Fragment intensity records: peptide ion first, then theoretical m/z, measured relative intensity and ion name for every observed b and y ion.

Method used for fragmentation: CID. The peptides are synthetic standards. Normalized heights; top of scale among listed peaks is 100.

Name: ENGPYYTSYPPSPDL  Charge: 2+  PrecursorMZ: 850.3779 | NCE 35
301.114 1 b3
344.182 20 y3
398.167 1 b4
431.214 2 y4
528.266 3 y5
561.230 6 b5
625.319 100 y6
724.294 9 b6
788.383 36 y7
825.341 4 b7
875.415 4 y8
912.373 7 b8
976.462 18 y9
1075.437 30 b9
1139.526 8 y10
1172.490 2 b10
1302.589 1 y11
1356.574 7 b12
1399.642 2 y12
1453.627 3 b13
1456.663 1 y13

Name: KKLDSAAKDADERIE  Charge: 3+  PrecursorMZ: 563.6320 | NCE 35
209.126 1 y3++
243.158 1 b4++
257.197 2 b2
261.145 1 y2
322.192 1 b6++
331.161 1 y5++
357.711 1 b7++
366.680 1 y6++
370.281 1 b3
417.246 5 y3
421.758 14 b8++
424.193 1 y7++
479.272 8 b9++
485.308 11 b4
488.241 7 y8++
514.790 21 b10++
523.759 4 y9++
546.288 63 y4
559.278 1 y10++
572.304 9 b11++
572.340 9 b5
602.794 28 y11++
643.377 7 b6
660.307 15 y12++
661.315 11 y5
714.414 19 b7
716.849 41 y13++
732.352 23 y6
771.418 15 b14++
780.897 100 y14++
842.509 3 b8
847.379 25 y7
957.536 1 b9
975.474 1 y8
1046.511 1 y9
1117.548 1 y10
1143.600 1 b11
1204.580 1 y11
1319.607 1 y12

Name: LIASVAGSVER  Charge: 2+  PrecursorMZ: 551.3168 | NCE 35
175.119 5 y1
227.175 22 b2
274.145 1 y5++
298.213 9 b3
304.162 7 y2
359.198 1 y7++
385.245 7 b4
403.230 7 y3
438.233 11 y9++
484.313 35 b5
490.262 13 y4
494.775 3 y10++
547.283 33 y5
555.350 1 b6
612.372 6 b7
618.321 100 y6
699.404 2 b8
717.389 15 y7
798.472 1 b9
804.421 23 y8
875.458 78 y9
927.515 4 b10
988.542 1 y10

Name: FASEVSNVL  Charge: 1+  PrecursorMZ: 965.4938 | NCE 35
306.145 1 b3
345.213 1 y3
432.245 1 y4
435.187 1 b4
531.314 1 y5
534.256 8 b5
621.288 2 b6
660.356 1 y6
735.331 11 b7
747.388 3 y7
818.425 1 y8
834.399 100 b8

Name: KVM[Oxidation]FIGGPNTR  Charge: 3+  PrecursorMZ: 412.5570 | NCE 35
175.119 3 y1
228.171 1 b2
244.135 61 y4++
272.646 33 y5++
276.167 3 y2
301.156 51 y6++
318.183 45 b5++
346.694 32 b6++
357.698 7 y7++
375.204 63 b7++
375.206 63 b3
390.210 11 y3
423.731 1 b8++
431.233 14 y8++
480.752 2 b9++
487.262 47 y4
504.750 3 y9++
522.274 31 b4
531.276 3 b10++
544.284 17 y5
554.284 3 y10++
601.305 100 y6
635.359 27 b5
692.380 16 b6
714.389 1 y7
749.401 19 b7

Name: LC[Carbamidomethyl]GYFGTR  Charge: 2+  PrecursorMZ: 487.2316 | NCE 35
175.119 1 y1
274.122 24 b2
276.167 1 y2
322.164 1 y5++
331.143 3 b3
333.188 7 y3
430.690 21 y7++
480.257 13 y4
494.207 1 b4
641.275 3 b5
643.320 6 y5
698.297 1 b6
700.341 100 y6
799.344 1 b7
860.372 8 y7

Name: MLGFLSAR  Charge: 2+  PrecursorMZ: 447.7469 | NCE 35
175.119 2 y1
245.132 27 b2
246.156 4 y2
297.174 1 y5++
302.153 7 b3
325.685 1 y6++
333.188 11 y3
382.227 3 y7++
562.306 6 b5
593.341 15 y5
649.338 2 b6
650.362 100 y6
720.375 1 b7
763.446 10 y7